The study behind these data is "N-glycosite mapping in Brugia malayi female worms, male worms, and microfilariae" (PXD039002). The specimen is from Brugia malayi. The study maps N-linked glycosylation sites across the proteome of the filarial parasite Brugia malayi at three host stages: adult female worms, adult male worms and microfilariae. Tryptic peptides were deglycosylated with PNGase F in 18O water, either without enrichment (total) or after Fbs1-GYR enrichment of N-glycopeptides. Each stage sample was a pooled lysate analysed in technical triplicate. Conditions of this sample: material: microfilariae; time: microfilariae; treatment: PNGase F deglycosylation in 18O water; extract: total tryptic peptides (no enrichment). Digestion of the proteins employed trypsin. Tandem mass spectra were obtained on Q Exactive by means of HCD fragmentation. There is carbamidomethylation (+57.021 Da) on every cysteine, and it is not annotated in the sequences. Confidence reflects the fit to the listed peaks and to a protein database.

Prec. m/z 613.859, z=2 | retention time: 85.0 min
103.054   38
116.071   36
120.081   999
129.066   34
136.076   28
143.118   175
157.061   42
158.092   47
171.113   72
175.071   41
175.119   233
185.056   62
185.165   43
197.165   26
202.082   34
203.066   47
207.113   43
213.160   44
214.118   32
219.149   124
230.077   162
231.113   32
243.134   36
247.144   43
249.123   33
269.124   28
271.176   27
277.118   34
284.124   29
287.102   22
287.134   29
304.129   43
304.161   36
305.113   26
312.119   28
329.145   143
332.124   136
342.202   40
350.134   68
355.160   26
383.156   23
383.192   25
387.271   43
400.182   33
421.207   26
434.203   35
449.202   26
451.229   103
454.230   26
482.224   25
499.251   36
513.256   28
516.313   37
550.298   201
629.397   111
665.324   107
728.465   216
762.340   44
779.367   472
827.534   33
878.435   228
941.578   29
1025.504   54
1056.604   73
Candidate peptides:
1. AVDNVVLEVIR: high, 99%
Molecular formula: C54H95N15O17 | Calculated monoisotopic mass: 1225.7030 Da | Matched intensity: 27% | Bond coverage: 8 of 10 | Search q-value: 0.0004 | Source protein: Large ribosomal subunit protein eL6 (Bma-rpl-6, A0A0H5SB29) | Location: 210-220 | Measured neutral mass: 1225.703 Da | Residues whose order the peaks leave open: A1-V2, V9-I10
Fragment annotation: 175.119 is y1, 387.271 is y3, 516.313 is y4, 629.397 is y5, 728.465 is y6, 827.534 is y7, 941.578 is y8, 1056.604 is y9, 171.113 is b2, 400.182 is b4, 499.251 is b5, 158.092 is y1-NH3, 271.176 is y2-NH3, 383.156 is b4-NH3, 482.224 is b5-NH3, 143.118 is a2, 329.145 is int. VDN, 342.202 is int. VLE